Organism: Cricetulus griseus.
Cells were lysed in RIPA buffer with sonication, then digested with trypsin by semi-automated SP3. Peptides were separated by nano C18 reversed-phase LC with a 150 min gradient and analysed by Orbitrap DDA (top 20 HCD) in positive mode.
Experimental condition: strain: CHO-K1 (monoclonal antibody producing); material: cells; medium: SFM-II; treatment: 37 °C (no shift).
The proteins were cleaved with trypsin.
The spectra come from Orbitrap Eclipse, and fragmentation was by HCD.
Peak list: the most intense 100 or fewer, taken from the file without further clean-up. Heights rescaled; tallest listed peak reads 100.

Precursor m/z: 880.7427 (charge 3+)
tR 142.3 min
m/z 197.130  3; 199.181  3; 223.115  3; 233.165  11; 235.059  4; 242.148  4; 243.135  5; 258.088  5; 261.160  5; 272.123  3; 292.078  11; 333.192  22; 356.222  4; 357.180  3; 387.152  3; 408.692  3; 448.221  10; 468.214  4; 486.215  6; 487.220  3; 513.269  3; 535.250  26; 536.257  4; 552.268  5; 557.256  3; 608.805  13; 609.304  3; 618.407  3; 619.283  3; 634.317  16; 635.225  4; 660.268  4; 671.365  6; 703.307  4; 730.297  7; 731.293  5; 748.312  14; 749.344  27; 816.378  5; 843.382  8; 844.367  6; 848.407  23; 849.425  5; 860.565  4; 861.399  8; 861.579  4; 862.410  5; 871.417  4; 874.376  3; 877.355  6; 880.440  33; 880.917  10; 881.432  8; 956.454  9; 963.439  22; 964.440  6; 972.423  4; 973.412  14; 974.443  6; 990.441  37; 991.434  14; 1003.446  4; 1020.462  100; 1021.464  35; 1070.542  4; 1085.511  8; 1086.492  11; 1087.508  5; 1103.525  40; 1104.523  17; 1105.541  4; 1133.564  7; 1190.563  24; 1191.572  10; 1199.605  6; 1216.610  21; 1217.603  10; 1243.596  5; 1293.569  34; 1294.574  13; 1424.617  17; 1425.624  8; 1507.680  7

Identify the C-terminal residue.
Lysine (K)

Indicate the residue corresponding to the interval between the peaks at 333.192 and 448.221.
The gap equals 115.029 and corresponds to aspartate (D), which has a residue mass of 115.027.

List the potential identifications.
IFDENELELLMCGLGDVDVSDWK
Assignment confidence: 99%

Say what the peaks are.
y2 333.192; y3 448.221; y4 535.250; y5 634.317; y6 749.344; y7 848.407; y8 963.439; y9 1020.462; y11 1190.563; y12 1293.569; y13 1424.617; b2 261.160; b6 748.312; b7 861.399; b8 990.441; b9 1103.525; b10 1216.610; b13 1507.680; y9-NH3 1003.446; b6-H2O 730.297; b7-H2O 843.382; b7-NH3 844.367; b8-H2O 972.423; b8-NH3 973.412; b9-H2O 1085.511; b9-NH3 1086.492; a2 233.165; internal MC 235.059; internal EL 243.135; internal GDV 272.123; internal MCG 292.078; internal GDVD 387.152; y4 M+1 536.257; b6-H2O M+1 731.293; b7 M+1 862.410; y8 M+1 964.440; y9 M+1 1021.464; b9 M+1 1104.523; y11 M+1 1191.572; y12 M+1 1294.574; y13 M+1 1425.624